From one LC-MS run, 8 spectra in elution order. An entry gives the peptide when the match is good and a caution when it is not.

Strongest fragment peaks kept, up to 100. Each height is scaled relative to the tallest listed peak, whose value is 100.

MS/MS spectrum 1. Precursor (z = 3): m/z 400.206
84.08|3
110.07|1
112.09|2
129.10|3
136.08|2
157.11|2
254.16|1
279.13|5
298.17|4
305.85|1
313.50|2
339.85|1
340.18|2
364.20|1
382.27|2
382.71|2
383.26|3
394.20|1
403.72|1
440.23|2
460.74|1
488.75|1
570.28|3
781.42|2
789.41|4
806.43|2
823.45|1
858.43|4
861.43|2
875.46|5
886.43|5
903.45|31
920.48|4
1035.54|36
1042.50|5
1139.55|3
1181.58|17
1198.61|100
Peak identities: none made
Peptide call: unknown

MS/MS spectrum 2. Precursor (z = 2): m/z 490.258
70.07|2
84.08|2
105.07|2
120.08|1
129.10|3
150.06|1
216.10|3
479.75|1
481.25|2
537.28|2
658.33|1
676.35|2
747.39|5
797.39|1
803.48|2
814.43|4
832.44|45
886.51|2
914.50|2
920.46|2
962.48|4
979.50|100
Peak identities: imm. F at 120.08; b2 at 216.10; parent-H2O++ at 481.25; y5 at 537.28; b7 at 658.33; y6-NH3 at 676.35; y7-NH3 at 747.39; b8-NH3 at 797.39; b8 at 814.43; parent at 979.50
Peptide call: SQARSGARF, 0.90
Monoisotopic mass: 978.4995 Da; Source protein: Phosphatidylinositol 5-phosphate 4-kinase type-2 alpha (PIP4K2A, P48426); Location: 126-134

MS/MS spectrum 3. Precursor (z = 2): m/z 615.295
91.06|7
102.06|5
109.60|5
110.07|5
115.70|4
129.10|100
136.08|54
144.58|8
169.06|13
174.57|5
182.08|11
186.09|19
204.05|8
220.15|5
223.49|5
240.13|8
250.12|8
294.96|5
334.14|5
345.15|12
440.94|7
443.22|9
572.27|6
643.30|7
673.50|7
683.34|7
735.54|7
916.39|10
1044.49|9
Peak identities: imm. E at 102.06; imm. Y at 136.08; b2-NH3 at 169.06; y1 at 182.08; b2 at 186.09; y2 at 345.15; b4 at 443.22; b5 at 572.27; b6 at 643.30; y7 at 916.39; y8 at 1044.49
Peptide call: GQKEEAKNYY, 0.99
Monoisotopic mass: 1228.5724 Da; Source protein: Spartin (SPART, Q8N0X7); Location: 37-46

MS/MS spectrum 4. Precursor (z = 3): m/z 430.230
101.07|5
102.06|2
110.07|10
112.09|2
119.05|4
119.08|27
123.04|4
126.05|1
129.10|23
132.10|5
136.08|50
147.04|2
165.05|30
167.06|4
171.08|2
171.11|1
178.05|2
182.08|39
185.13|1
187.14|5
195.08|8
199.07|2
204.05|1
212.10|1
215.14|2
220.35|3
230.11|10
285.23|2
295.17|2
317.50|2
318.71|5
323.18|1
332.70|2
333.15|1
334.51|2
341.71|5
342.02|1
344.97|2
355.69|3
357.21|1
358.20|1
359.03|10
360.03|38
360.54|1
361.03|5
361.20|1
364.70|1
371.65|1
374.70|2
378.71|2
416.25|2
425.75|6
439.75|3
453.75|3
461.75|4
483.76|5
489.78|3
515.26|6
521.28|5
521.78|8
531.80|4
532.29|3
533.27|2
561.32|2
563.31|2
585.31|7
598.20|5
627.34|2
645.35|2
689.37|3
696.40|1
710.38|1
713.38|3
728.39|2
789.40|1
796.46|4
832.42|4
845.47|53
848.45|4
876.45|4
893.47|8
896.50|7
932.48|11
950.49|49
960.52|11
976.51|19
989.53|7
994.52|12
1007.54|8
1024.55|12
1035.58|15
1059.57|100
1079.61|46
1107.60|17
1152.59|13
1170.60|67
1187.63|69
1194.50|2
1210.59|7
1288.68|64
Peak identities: imm. Q at 101.07; imm. H at 110.07; imm. R-NH3 at 112.09; imm. Y at 136.08; y1 at 182.08; internal TL-CO at 187.14; b2-H2O at 212.10; internal TL at 215.14; b2 at 230.11; y2 at 295.17; b6++ at 378.71; y4-H2O at 515.26; y8-H2O++ at 521.28; y8-NH3++ at 521.78; y4 at 533.27; y9-H2O++ at 585.31; y5 at 689.37; y6 at 845.47; b7-NH3 at 876.45; b7 at 893.47; b8-H2O at 976.51; b8 at 994.52; y8 at 1059.57; a9 at 1079.61; b9 at 1107.60; y9-NH3 at 1170.60; y9 at 1187.63; parent at 1288.68
Peptide call: TQVDRRHTLY, 0.99
Monoisotopic mass: 1287.6684 Da; Source protein: Secernin-2 (SCRN2, Q96FV2); Location: 350-359

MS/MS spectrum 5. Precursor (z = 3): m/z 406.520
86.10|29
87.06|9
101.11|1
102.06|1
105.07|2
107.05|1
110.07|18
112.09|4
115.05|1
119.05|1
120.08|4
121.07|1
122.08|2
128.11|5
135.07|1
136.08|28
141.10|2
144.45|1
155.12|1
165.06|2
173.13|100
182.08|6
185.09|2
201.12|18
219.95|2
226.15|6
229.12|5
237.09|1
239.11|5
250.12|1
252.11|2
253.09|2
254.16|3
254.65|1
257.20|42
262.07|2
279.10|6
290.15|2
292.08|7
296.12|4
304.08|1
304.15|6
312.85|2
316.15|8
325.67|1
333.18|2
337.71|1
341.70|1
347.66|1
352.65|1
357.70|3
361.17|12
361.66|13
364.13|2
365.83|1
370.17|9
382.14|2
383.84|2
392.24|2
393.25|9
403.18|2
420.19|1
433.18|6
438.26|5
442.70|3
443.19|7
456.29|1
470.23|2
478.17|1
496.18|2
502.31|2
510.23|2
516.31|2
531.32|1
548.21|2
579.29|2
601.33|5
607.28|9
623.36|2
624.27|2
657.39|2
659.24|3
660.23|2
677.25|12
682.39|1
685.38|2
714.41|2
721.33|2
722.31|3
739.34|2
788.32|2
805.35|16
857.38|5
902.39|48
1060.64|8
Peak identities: imm. L/I at 86.10; imm. N at 87.06; imm. K at 101.11; imm. E at 102.06; imm. H at 110.07; imm. Y at 136.08; a2 at 173.13; y1 at 182.08; b2 at 201.12; internal PK at 226.15; internal ID at 229.12; internal HN at 252.11; internal DH at 253.09; y2-NH3 at 279.10; y2 at 296.12; b3 at 316.15; internal EDH-H2O at 364.13; internal EDH at 382.14; y6++ at 403.18; y3 at 433.18; y7-H2O++ at 442.70; y7-NH3++ at 443.19; internal DPKE at 470.23; internal EDHN at 496.18; b9-NH3++ at 510.23; y4 at 548.21; internal PKEDH at 607.28; y5-H2O at 659.24; y5-NH3 at 660.23; y5 at 677.25; internal PKEDHN at 721.33; y6-NH3 at 788.32; y6 at 805.35; y7 at 902.39
Peptide call: SIDPKEDHNY, 0.99
Monoisotopic mass: 1216.5360 Da; Source protein: Forkhead box protein N2 (FOXN2, P32314); Location: 295-304

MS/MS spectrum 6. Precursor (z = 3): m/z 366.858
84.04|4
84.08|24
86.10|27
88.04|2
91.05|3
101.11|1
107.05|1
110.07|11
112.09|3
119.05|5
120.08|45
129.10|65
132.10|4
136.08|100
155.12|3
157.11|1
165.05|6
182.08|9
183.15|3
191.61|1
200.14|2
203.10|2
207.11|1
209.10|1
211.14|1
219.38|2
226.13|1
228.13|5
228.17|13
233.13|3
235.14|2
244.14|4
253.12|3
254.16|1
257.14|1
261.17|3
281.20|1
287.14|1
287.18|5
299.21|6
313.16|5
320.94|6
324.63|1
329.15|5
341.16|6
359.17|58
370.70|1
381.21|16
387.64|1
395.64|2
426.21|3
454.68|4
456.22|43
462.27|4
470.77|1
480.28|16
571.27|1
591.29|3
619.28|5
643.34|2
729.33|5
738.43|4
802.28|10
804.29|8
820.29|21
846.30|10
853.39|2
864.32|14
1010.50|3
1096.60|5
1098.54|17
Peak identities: imm. K-NH3 at 84.08; imm. D at 88.04; imm. K at 101.11; imm. R-NH3 at 112.09; imm. Y at 136.08; y1 at 182.08; b2-H2O at 226.13; b2 at 244.14; y2 at 253.12; internal VKA at 299.21; b3-H2O at 341.16; b3 at 359.17; y6++ at 370.70; y3 at 381.21; b4 at 456.22; y4-H2O at 462.27; y4 at 480.28; a5 at 591.29; b5 at 619.28; y5 at 643.34
Peptide call: RSDPYVKAY, 0.99
Monoisotopic mass: 1097.5506 Da; Source protein: Synaptotagmin-like protein 2 (SYTL2, Q9HCH5); Location: 664-672

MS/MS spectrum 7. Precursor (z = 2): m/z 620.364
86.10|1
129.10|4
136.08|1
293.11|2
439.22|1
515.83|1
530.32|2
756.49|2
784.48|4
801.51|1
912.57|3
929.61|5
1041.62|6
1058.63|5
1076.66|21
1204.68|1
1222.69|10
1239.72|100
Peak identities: imm. L/I at 86.10; imm. Y at 136.08; y2-H2O at 293.11; y3 at 439.22; b6-NH3 at 784.48; b6 at 801.51; b7-NH3 at 912.57; b7 at 929.61; b8-NH3 at 1041.62; b8 at 1058.63; parent at 1239.72
Peptide call: VLRRYIKEY, 0.90
Monoisotopic mass: 1238.7135 Da; Source protein: Eukaryotic translation initiation factor 2 subunit 2 (EIF2S2, P20042); Location: 270-278

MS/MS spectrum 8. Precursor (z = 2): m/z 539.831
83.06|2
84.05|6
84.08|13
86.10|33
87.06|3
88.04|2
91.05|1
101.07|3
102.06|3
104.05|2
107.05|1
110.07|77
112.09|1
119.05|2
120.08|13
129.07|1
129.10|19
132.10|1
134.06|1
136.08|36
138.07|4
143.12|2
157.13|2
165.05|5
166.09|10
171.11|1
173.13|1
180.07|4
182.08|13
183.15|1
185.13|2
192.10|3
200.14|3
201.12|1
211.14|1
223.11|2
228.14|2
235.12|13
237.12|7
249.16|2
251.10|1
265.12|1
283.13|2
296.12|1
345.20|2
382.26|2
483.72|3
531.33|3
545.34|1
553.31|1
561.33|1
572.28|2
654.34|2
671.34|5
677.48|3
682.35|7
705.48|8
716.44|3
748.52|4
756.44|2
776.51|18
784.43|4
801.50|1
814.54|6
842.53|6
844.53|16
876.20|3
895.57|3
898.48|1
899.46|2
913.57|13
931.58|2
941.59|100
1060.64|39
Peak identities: imm. K-NH3 at 84.08; imm. L/I at 86.10; imm. H at 110.07; imm. R-NH3 at 112.09; imm. F at 120.08; internal LA-CO at 157.13; y1 at 166.09; internal PL-CO at 183.15; internal LA at 185.13; internal PL at 211.14; b2 at 235.12; y2 at 237.12; b3-H2O at 345.20; internal PKR at 382.26; internal PKRPLL at 705.48; y6 at 716.44; a7 at 814.54; b7 at 842.53; y7 at 844.53; b8 at 913.57; y8 at 941.59
Peptide call: HPKRPLLAF, 0.99
Monoisotopic mass: 1077.6447 Da; Source protein: THO complex subunit 3 (THOC3, Q96J01); Location: 316-324

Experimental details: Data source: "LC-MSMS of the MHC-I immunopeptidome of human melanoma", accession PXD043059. The sample under study is from Homo sapiens. The sample: extract: MHC class I immunoprecipitated peptides. Sample preparation did not include digestion with a protease. Tandem mass spectra were obtained on orbitrap.